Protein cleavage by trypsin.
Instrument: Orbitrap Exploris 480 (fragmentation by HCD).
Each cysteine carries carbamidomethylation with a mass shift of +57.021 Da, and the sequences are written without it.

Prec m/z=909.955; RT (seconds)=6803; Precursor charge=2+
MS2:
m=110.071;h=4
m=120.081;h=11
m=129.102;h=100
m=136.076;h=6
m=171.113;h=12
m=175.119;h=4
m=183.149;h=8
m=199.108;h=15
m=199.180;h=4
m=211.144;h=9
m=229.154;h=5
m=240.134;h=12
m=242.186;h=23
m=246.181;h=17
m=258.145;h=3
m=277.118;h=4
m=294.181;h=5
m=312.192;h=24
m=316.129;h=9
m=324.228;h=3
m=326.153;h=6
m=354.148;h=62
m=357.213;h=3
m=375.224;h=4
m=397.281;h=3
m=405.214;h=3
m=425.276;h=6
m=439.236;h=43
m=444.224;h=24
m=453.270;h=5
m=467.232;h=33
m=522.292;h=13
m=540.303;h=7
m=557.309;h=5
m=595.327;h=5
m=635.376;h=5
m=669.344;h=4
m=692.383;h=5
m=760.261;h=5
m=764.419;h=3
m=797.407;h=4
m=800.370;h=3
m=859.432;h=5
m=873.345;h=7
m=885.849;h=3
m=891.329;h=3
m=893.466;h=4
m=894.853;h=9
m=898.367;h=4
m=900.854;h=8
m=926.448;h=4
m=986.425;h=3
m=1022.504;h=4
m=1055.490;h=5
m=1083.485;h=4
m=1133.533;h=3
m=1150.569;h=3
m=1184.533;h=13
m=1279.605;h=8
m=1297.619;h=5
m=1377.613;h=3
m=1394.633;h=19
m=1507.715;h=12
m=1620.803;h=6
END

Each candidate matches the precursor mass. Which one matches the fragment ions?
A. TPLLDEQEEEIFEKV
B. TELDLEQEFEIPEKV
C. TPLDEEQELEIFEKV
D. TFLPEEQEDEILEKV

Option A: TPLLDEQEEEIFEKV. How many b and y ions does each candidate match? 23 for A, 3 for B, 13 for C and 3 for D.

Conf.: 99%
Peaks accounted for: {"246.181": "y2+ +KV", "375.224": "y3+ +E", "522.292": "y4+ +F", "635.376": "y5+ +I", "764.419": "y6+ +E", "893.466": "y7+ +E", "1022.504": "y8+ +E", "1150.569": "y9+ +Q", "1279.605": "y10+ +E", "1394.633": "y11+ +D", "1507.715": "y12+ +L", "1620.803": "y13+ +L", "859.432": "y14++ +P", "199.108": "b2+ +TP", "312.192": "b3+ +L", "425.276": "b4+ +L", "540.303": "b5+ +D", "669.344": "b6+ +E", "797.407": "b7+ +Q", "926.448": "b8+ +E", "1055.490": "b9+ +E", "1184.533": "b10+ +E", "1297.619": "b11+ +I", "229.154": "y2-NH3+", "357.213": "y3-H2O+", "1133.533": "y9-NH3+", "1377.613": "y11-NH3+", "294.181": "b3-H2O+", "171.113": "a2+", "397.281": "a4+", "324.228": "PLL internal", "405.214": "FEK internal", "120.081": "immonium F"}